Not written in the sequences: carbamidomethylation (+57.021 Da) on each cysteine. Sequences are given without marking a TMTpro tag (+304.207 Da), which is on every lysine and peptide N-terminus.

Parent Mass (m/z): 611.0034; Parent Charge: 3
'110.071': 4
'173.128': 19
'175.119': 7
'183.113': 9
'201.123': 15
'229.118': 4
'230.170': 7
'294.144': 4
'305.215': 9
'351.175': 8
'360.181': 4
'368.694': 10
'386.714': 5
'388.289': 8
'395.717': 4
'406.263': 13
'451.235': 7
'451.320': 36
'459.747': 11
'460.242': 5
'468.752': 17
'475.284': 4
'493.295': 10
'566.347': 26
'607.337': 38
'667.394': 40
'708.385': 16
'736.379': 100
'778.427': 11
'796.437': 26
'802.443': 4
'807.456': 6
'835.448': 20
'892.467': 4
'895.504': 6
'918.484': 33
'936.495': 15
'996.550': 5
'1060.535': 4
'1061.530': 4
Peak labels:
736.379: b4
667.394: y3
607.337: b3
451.320: y1
918.484: b6-H2O
796.437: y4
566.347: y2
835.448: b5
173.128: internal-VT-CO
708.385: a4
936.495: b6
201.123: internal-VT
406.263: b1
778.427: y4-H2O
493.295: b2
305.215: whole tag
183.113: internal-VT-H2O
807.456: a5
895.504: y5
996.550: y6
229.118: internal-EV
475.284: b2-H2O
What it could be: {"TSNEVTVETDK": 0.99}
Elemental formula: C65[13C]14H133N15[15N]4O29; Theoretical neutral mass: 1829.9868 Da; Precursor mass error: +0.9 ppm; Explained intensity: 80%; Cleavages seen: 10 of 10; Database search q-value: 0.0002; Protein match: Protein FAM114A2 (FAM114A2, Q9NRY5); Precursor neutral mass: 1829.988 Da; Stretches of unproven order: none

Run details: The material is from Homo sapiens. Proteins were proteolysed with trypsin. Fragmentation | HCD.